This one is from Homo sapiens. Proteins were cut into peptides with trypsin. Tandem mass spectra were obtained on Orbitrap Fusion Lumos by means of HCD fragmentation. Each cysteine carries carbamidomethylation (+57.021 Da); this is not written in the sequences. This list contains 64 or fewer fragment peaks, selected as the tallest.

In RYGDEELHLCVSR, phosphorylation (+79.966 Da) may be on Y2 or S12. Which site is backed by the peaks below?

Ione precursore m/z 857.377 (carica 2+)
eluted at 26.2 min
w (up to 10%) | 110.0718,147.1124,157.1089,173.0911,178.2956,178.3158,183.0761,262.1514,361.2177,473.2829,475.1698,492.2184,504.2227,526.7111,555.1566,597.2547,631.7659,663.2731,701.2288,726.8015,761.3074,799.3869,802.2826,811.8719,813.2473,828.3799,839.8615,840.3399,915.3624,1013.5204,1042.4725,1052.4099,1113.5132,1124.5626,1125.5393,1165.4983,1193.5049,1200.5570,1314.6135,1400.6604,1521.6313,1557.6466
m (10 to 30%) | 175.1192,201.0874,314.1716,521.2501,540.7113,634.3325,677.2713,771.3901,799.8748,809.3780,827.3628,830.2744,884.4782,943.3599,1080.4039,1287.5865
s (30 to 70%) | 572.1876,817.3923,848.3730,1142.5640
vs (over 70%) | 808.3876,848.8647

b4+ at 572.1876, b7+ at 943.3599 and y9+ at 1142.5640 can be matched with the modification on Y2, but not with it on S12. The site is Y2, that is, RY[Phospho]GDEELHLCVSR.

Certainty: 99%
Fragment assignments: 110.0718 -> immonium H | 157.1089 -> y1-H2O+ | 175.1192 -> y1+ | 262.1514 -> y2+ | 361.2177 -> y3+ | 504.2227 -> y4-NH3+ | 521.2501 -> y4+ | 540.7113 -> b8++ | 555.1566 -> b4-NH3+ | 572.1876 -> b4+ | 597.2547 -> b9++ | 634.3325 -> y5+ | 677.2713 -> b10++ | 701.2288 -> b5+ | 726.8015 -> b11++ | 761.3074 -> b12-H2O++ | 771.3901 -> y6+ | 802.2826 -> a6+ | 808.3876 -> precursor-H3PO4++ | 813.2473 -> b6-NH3+ | 830.2744 -> b6+ | 848.3730 -> precursor-H2O++ | 848.8647 -> precursor-NH3++ | 884.4782 -> y7+ | 915.3624 -> a7+ | 943.3599 -> b7+ | 1013.5204 -> y8+ | 1080.4039 -> b8+ | 1124.5626 -> y9-H2O+ | 1125.5393 -> y9-NH3+ | 1142.5640 -> y9+ | 1165.4983 -> a9+ | 1193.5049 -> b9+ | 1314.6135 -> y11+ | 1521.6313 -> b12-H2O+ | 1557.6466 -> y12+